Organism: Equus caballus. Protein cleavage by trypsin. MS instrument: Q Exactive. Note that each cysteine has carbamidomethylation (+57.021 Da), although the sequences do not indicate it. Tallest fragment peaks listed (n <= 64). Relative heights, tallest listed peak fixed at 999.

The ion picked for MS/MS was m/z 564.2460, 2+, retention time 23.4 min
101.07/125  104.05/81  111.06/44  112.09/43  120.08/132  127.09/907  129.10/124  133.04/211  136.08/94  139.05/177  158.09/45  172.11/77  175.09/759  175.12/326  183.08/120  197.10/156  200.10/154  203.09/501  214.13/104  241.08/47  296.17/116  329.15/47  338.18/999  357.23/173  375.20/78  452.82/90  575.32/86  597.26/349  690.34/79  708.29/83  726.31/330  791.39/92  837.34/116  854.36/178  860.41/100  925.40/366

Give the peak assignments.
imm. Q at 101.07; imm. M at 104.05; imm. R-NH3 at 112.09; imm. Y at 136.08; y1-NH3 at 158.09; int. AQ-CO at 172.11; a2 at 175.09; y1 at 175.12; int. AQ at 200.10; b2 at 203.09; int. AQE at 329.15; y2 at 338.18; y5 at 597.26; y6-H2O at 708.29; y6 at 726.31; y7-NH3 at 837.34; y7 at 854.36; y8 at 925.40

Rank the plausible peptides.
AMAQESGDYR (confident)

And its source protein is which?
C4a anaphylatoxin (LOC100059239, A0A9L0R7H5), residues 1219 to 1228.

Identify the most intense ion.
m/z 338.18 is assigned as y2, that is, the last 2 residues (YR), charge 1+.